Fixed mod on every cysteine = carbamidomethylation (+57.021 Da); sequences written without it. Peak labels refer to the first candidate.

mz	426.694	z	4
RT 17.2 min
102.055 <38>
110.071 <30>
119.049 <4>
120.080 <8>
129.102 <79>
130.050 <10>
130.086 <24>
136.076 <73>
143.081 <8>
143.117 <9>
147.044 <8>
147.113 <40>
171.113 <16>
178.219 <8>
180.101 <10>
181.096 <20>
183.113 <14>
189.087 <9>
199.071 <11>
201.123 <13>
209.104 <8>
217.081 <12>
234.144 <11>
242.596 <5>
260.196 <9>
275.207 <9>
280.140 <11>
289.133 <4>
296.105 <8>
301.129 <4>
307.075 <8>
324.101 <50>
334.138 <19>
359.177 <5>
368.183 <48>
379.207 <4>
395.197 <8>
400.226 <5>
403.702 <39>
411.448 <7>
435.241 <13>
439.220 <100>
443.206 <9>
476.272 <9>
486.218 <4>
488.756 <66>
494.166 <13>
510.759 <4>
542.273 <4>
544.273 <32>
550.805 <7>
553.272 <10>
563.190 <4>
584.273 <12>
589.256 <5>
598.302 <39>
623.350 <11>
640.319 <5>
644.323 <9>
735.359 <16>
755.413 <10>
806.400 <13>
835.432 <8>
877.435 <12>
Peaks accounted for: y1 +K 147.113, y2 +K 275.207, y3 +C 435.241, y4 +Y 598.302, y5 +H 735.359, y5²⁺ 368.183, y6 +A 806.400, y6²⁺ 403.702, y7 +A 877.435, y7²⁺ 439.220, y8²⁺ +V 488.756, y9²⁺ +E 553.272, b2 +YC 324.101, y1-H2O 129.102, y1-NH3 130.086, y9-H2O²⁺ 544.273, b4-H2O 494.166, a2 296.105, int(AA) 143.081, int(VA-CO) 143.117, int(VA) 171.113, int(TS) 189.087, int(SE-H2O) 199.071, int(AH) 209.104, int(SE) 217.081, int(AAH) 280.140, int(CK) 289.133, int(HY) 301.129, int(VAAH) 379.207, int(AAHY) 443.206, int(HYCK) 589.256, E immonium 102.055, H immonium 110.071, Y immonium 136.076
Potential peptides: {"YCTSSEVAAHYCKK": "near certain, 99%"}
Modifications: only the fixed ones
Monoisotopic mass: 1702.7443 Da
Intensity explained: 77%
Precursor neutral mass: 1702.747 Da
Stretches of unproven order: Y1-C2, T3-S5

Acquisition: Sample conditions: run type: standard; material: synthetic tryptic peptide pool. Spectra were acquired by HCD fragmentation; the instrument was Orbitrap Fusion ETD. Origin: chemical peptide synthesis.